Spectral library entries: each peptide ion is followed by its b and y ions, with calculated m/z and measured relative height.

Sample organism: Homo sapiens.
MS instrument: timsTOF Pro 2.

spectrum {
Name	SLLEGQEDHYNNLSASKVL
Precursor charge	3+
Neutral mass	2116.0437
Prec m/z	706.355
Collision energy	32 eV
Ion m/z | intensity | Annotation
201.123 | 22 | b2+
302.687 | 17 | y6++
314.207 | 23 | b3+
359.229 | 2 | y7++
359.265 | 16 | y3+
416.250 | 14 | y8++
443.250 | 17 | b4+
446.297 | 23 | y4+
473.272 | 11 | y9++
500.271 | 18 | b5+
505.233 | 12 | b9++
517.334 | 15 | y5+
586.765 | 8 | b10++
604.366 | 50 | y6+
623.333 | 25 | y11++
628.330 | 15 | b6+
643.786 | 13 | b11++
680.846 | 16 | y12++
700.807 | 22 | b12++
717.451 | 11 | y7+
745.368 | 24 | y13++
757.350 | 14 | b13++
757.373 | 18 | b7+
800.866 | 10 | b14++
809.397 | 24 | y14++
831.493 | 14 | y8+
836.384 | 16 | b15++
837.908 | 55 | y15++
872.400 | 5 | b8+
902.429 | 64 | y16++
943.948 | 10 | b17++
945.536 | 10 | y9+
958.971 | 100 | y17++
993.482 | 13 | b18++
1009.458 | 12 | b9+
1015.513 | 11 | y18++
1108.600 | 12 | y10+
1286.565 | 4 | b11+
1360.686 | 9 | y12+
1400.608 | 8 | b12+
}

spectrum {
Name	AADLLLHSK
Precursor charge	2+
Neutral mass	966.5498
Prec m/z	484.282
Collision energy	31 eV
Ion m/z | intensity | Annotation
258.108 | 59 | b3+
371.193 | 25 | b4+
371.204 | 68 | y3+
484.277 | 47 | b5+
484.288 | 100 | y4+
597.361 | 62 | b6+
597.372 | 57 | y5+
710.456 | 36 | y6+
734.420 | 32 | b7+
825.483 | 34 | y7+
}

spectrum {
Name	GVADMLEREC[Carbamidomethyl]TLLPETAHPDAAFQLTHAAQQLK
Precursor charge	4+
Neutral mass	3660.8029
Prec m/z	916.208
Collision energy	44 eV
Ion m/z | intensity | Annotation
398.227 | 88 | y7++
505.293 | 43 | y9++
516.314 | 100 | y4+
587.351 | 72 | y5+
631.779 | 44 | b11++
642.857 | 51 | y11++
658.388 | 42 | y6+
678.375 | 52 | y12++
688.321 | 44 | b12++
744.863 | 85 | b13++
795.447 | 85 | y7+
819.934 | 75 | y15++
872.429 | 7 | b8+
888.463 | 72 | y16++
896.495 | 61 | y8+
923.982 | 59 | y17++
974.505 | 61 | y18++
1009.579 | 28 | y9+
1012.482 | 53 | b18++
1039.027 | 38 | y19++
1087.553 | 69 | y20++
1137.637 | 53 | y10+
1144.095 | 54 | y21++
1189.559 | 52 | b22++
1262.550 | 18 | b11+
1284.706 | 18 | y11+
1327.123 | 37 | b24++
1375.634 | 32 | b12+
1383.665 | 63 | b25++
}

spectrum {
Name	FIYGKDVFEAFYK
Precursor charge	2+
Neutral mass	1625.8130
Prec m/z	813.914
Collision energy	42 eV
Ion m/z | intensity | Annotation
261.160 | 37 | b2+
310.176 | 50 | y2+
424.223 | 62 | b3+
457.245 | 89 | y3+
481.245 | 100 | b4+
528.282 | 86 | y4+
657.324 | 36 | y5+
724.366 | 49 | b6+
804.393 | 42 | y6+
903.461 | 64 | y7+
970.503 | 52 | b8+
1018.488 | 88 | y8+
1099.546 | 23 | b9+
1146.583 | 59 | y9+
1170.583 | 51 | b10+
1203.604 | 67 | y10+
1317.651 | 29 | b11+
1366.668 | 63 | y11+
}

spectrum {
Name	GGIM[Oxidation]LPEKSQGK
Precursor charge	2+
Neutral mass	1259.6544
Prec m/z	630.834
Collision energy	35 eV
Ion m/z | intensity | Annotation
375.170 | 84 | b4+
488.254 | 25 | b5+
547.320 | 11 | y5+
676.362 | 52 | y6+
714.349 | 82 | b7+
773.415 | 82 | y7+
886.499 | 34 | y8+
1033.535 | 55 | y9+
1146.619 | 100 | y10+
}

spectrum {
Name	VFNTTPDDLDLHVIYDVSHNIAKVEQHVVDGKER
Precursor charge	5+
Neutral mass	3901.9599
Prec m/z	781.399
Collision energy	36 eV
Ion m/z | intensity | Annotation
361.187 | 31 | b3+
401.725 | 90 | y7++
489.278 | 46 | y4+
534.283 | 67 | y9++
563.282 | 56 | b5+
598.805 | 100 | y10++
604.305 | 31 | y5+
703.373 | 85 | y6+
747.905 | 57 | y13++
802.442 | 27 | y7+
804.447 | 48 | y14++
861.468 | 40 | y15++
1196.602 | 26 | y10+
1205.090 | 6 | b21++
1231.584 | 37 | b11+
1268.169 | 40 | y22++
}